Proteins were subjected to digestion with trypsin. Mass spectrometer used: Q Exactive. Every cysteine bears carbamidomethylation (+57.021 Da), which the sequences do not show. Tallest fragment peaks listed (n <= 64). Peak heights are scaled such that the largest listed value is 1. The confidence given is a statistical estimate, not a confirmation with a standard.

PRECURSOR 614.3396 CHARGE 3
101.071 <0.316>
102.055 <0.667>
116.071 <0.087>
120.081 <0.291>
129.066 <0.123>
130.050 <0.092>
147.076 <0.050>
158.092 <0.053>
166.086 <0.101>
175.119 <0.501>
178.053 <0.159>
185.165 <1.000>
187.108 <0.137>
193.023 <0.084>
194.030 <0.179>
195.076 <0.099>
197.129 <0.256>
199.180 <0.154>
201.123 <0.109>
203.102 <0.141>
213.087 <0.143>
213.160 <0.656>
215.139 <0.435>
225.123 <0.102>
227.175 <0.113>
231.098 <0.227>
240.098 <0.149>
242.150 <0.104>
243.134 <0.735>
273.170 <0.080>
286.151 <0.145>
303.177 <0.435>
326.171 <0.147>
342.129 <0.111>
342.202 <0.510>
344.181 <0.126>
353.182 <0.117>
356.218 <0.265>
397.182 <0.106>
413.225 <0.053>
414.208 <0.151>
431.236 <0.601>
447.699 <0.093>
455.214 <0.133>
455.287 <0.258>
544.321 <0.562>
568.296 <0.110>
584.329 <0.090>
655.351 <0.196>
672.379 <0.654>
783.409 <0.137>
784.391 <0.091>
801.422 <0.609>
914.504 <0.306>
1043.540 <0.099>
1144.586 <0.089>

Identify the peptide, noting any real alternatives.
VLEIIETELEQLQQR, probability 0.99

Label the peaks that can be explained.
ion	m/z
y_1	175.119
y_2	303.177
y_3	431.236
y_4	544.321
y_5	672.379
y_6	801.422
y_7	914.504
y_8	1043.540
y_9	1144.586
b_2	213.160
b_3	342.202
b_4	455.287
y_1-NH3	158.092
y_2-NH3	286.151
y_3-H2O	413.225
y_3-NH3	414.208
y_5-NH3	655.351
y_6-H2O	783.409
y_6-NH3	784.391
a_2	185.165
internal II-CO	199.180
internal ET-CO	203.102
internal ET-H2O	213.087
internal LE-CO	215.139
internal LE-H2O	225.123
internal II	227.175
internal ET	231.098
internal QL	242.150
internal LE	243.134
internal IET-H2O	326.171
internal IET	344.181
internal LEI	356.218
imm(Q)	101.071
imm(E)	102.055

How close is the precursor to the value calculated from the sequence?
By calculation the m/z is 614.3387, which means an error of +1.5 ppm.